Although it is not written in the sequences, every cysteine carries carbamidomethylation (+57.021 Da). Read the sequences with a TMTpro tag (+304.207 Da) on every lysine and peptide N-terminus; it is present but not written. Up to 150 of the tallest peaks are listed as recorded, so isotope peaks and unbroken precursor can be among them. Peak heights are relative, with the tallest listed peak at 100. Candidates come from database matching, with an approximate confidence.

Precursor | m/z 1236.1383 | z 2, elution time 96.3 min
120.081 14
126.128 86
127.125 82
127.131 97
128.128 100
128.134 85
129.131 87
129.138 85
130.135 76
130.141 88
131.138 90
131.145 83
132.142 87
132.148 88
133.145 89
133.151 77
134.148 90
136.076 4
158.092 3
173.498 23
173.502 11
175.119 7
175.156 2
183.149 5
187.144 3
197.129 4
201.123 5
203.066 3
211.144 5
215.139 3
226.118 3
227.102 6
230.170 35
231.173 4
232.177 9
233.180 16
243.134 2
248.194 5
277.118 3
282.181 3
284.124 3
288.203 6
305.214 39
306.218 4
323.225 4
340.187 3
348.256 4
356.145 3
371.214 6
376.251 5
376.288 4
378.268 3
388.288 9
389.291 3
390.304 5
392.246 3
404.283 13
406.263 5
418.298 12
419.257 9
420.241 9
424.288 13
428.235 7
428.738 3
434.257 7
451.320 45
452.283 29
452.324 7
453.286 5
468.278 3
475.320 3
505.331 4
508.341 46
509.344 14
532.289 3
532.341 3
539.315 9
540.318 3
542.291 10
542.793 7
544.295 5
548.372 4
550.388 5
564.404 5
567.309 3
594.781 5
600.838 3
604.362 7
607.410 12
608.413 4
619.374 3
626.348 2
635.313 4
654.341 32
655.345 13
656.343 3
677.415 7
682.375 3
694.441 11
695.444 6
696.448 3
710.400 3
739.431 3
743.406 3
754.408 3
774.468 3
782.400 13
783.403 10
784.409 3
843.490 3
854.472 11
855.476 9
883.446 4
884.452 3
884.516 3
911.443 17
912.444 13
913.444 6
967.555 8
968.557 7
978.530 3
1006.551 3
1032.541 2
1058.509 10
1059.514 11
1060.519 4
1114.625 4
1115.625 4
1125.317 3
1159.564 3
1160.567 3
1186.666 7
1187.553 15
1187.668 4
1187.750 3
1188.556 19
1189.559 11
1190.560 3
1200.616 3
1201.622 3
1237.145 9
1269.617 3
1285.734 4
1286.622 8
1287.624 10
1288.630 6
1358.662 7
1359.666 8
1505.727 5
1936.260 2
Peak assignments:
  451.320 y1
  508.341 y2
  607.410 y3
  694.441 y4
  854.472 y5
  967.555 y6
  1114.625 y7
  452.283 b1
  539.315 b2
  654.341 b3
  782.400 b4
  911.443 b5
  1058.509 b6
  1187.553 b7
  1286.622 b8
  677.415 y4-NH3
  424.288 a1
  626.348 a3
  754.408 a4
  883.446 a5
  1159.564 a7
  120.081 imm F
  305.214 intact tag
  126.128 reporter ion
  127.125 reporter ion
  127.131 reporter ion
  128.128 reporter ion
  128.134 reporter ion
  129.131 reporter ion
  129.138 reporter ion
  130.135 reporter ion
  130.141 reporter ion
  131.138 reporter ion
  131.145 reporter ion
  132.142 reporter ion
  132.148 reporter ion
  133.145 reporter ion
  133.151 reporter ion
  134.148 reporter ion
  306.218 intact tag isotope
  452.324 y1 isotope
  453.286 b1 isotope
  509.344 y2 isotope
  540.318 b2 isotope
  608.413 y3 isotope
  655.345 b3 isotope
  656.343 b3 2nd isotope
  695.444 y4 isotope
  696.448 y4 2nd isotope
  783.403 b4 isotope
  784.409 b4 2nd isotope
  855.476 y5 isotope
  884.452 a5 isotope
  912.444 b5 isotope
  913.444 b5 2nd isotope
  968.557 y6 isotope
  1059.514 b6 isotope
  1060.519 b6 2nd isotope
  1115.625 y7 isotope
  1160.567 a7 isotope
  1188.556 b7 isotope
  1189.559 b7 2nd isotope
  1190.560 b7 3rd isotope
  1287.624 b8 isotope
  1288.630 b8 2nd isotope
Top candidate: FSDQEFEVAFLCSVGK
Confidence: firm, 99%
Chemical formula: C100[13C]14H173N21[15N]4O33S
Theoretical neutral mass: 2470.2699 Da
Share of listed intensity explained: 81%
Bond coverage: 15 of 15
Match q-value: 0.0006
Species: Rattus norvegicus
Neutral mass: 2470.262 Da
Residues the ladder does not order: none

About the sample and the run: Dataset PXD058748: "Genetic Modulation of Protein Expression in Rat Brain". Species: Rattus norvegicus. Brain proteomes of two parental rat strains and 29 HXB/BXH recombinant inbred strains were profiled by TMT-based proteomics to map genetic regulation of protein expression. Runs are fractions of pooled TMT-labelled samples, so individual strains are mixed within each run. Conditions of this sample: material: whole brain. Protease used: trypsin. Setup: Orbitrap Fusion, HCD.